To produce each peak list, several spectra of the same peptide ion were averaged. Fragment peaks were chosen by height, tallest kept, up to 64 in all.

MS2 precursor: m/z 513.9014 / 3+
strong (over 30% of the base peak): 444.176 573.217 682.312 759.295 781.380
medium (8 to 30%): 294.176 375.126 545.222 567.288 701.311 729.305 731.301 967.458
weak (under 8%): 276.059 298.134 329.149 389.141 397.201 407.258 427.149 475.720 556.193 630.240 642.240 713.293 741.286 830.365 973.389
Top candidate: RGDDEWVDC[+57.0215]IFK - 99%
Molecular formula: C67H98N18O22S; Intensity explained: 92%; Bond coverage: 8 of 11
Fragment matches:
276.059 internal DC[+57.0215]
294.176 y2
329.149 b3
375.126 internal VDC[+57.0215]
389.141 internal DC[+57.0215]I
407.258 y3
427.149 b4-NH3
444.176 b4
475.720 y7-NH3++
545.222 a5
556.193 b5-NH3
567.288 y4
573.217 b5
682.312 y5
731.301 a6
741.286 b6-H2O
759.295 b6
781.380 y6
967.458 y7
973.389 b8

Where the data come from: Organism: Zea mays. Acquired with CID fragmentation.